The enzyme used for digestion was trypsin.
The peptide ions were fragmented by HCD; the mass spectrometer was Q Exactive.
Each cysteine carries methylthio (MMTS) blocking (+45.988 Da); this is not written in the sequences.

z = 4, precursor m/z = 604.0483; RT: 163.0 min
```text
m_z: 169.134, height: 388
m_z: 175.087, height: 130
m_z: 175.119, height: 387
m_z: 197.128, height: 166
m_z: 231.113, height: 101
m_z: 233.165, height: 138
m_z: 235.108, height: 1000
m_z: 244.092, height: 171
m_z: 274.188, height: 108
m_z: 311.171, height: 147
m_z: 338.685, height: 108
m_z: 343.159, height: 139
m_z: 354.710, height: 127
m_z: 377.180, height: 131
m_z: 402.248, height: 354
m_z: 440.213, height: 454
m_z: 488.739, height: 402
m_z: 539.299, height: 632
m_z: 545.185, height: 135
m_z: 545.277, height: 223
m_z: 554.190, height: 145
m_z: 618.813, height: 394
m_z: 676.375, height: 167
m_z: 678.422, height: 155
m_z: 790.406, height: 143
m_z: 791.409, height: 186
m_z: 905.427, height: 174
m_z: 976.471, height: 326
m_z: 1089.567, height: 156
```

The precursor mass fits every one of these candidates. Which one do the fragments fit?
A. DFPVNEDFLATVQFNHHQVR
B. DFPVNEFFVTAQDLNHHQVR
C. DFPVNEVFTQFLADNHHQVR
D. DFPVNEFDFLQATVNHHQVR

C (DFPVNEVFTQFLADNHHQVR).

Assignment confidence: 99%
Marked peaks: int PV-28 169.13, y1 175.12, int PV 197.13, a2 235.11, int NE 244.09, y2 274.19, int PVN 311.17, y5(2+) 338.69, int VNE 343.16, int FTQ 377.18, y3 402.25, int PVNE 440.21, y8(2+) 488.74, y4 539.30, y9(2+) 545.28, y10(2+) 618.81, y6 790.41, y7 905.43, y8 976.47, y9 1089.57